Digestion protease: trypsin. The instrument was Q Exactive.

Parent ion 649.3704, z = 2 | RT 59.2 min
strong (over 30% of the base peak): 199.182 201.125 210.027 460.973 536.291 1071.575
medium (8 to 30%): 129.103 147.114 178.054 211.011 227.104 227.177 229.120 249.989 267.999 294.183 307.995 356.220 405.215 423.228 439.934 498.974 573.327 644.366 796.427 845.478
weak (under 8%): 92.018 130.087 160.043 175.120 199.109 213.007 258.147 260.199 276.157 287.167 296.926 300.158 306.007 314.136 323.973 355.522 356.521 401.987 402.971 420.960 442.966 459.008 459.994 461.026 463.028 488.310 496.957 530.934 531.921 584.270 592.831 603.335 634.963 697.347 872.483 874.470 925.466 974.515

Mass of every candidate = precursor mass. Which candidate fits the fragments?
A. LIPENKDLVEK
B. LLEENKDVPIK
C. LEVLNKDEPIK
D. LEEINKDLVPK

A. Per candidate, the matched b and y ions number 10 for A, 7 for B, 3 for C and 2 for D.

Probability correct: 99%
Assignments:
* 147.114 = y1
* 276.157 = y2
* 488.310 = y4
* 603.335 = y5
* 845.478 = y7
* 974.515 = y8
* 1071.575 = y9
* 536.291 = y9²⁺
* 592.831 = y10²⁺
* 227.177 = b2
* 129.103 = y1-H2O
* 130.087 = y1-NH3
* 258.147 = y2-H2O
* 199.182 = a2
* 584.270 = internal PENKD